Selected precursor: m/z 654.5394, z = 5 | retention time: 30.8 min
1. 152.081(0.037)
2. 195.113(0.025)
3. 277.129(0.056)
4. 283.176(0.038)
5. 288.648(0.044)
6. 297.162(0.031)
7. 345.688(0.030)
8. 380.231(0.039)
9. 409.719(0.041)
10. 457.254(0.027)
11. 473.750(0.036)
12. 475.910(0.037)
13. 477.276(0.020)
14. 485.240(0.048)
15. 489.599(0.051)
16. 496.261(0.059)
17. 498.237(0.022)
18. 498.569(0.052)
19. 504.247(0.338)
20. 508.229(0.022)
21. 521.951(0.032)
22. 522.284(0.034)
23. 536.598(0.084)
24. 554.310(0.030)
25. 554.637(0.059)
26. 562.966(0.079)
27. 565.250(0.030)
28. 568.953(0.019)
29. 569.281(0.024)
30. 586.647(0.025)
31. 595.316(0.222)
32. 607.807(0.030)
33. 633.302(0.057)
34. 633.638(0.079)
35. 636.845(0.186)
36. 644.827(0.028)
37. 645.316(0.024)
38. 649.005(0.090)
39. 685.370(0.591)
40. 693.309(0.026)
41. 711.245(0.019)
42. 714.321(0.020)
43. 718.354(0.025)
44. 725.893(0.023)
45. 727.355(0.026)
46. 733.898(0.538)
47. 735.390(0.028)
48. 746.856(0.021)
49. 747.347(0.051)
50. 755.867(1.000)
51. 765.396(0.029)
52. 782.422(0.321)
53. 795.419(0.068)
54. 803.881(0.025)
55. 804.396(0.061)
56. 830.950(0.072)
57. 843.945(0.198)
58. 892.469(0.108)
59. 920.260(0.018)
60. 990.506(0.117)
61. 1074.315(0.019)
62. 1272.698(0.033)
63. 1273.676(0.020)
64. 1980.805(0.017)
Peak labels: 195.113 = internal PP | 283.176 = internal PGK | 288.648 = b_6-NH3^2+ | 297.162 = b_6^2+ | 345.688 = b_7^2+ | 380.231 = internal PPGK | 409.719 = b_8^2+ | 457.254 = y_14^3+ | 473.750 = b_9^2+ | 485.240 = b_14^3+ | 489.599 = y_15^3+ | 496.261 = b_5 | 504.247 = b_15^3+ | 521.951 = y_16^3+ | 522.284 = y_16^3+ iso1 | 536.598 = b_16^3+ | 554.310 = y_17^3+ | 568.953 = b_17^3+ | 586.647 = y_18^3+ | 636.845 = y_13^2+ | 685.370 = y_14^2+ | 718.354 = b_14-H2O^2+ | 727.355 = b_14^2+ | 733.898 = y_15^2+ | 746.856 = b_15-H2O^2+ | 747.347 = b_15-NH3^2+ | 755.867 = b_15^2+ | 765.396 = y_8 | 782.422 = y_16^2+ | 804.396 = b_16^2+ | 830.950 = y_17^2+ | 892.469 = y_27^3+ | 990.506 = y_10 | 1272.698 = y_13
Rank 1: GRPQGPPQQGGHQQGPPPPPPGKPQGPPPQGGR at M+1
Assignment confidence: 90%
Elemental formula: C142H219N49O41
Source protein: Salivary acidic proline-rich phosphoprotein 1/2 (PRH1, P02810)
Organism: Homo sapiens
Measured neutral mass: 3267.661 Da (M+1 peak)
Order not fixed by the main ion series: G1-G5, G10-Q14, P21-K23, P24-Q25, G26-R33

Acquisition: Source species: Homo sapiens. The proteins had been digested by trypsin. Fragmentation method: HCD.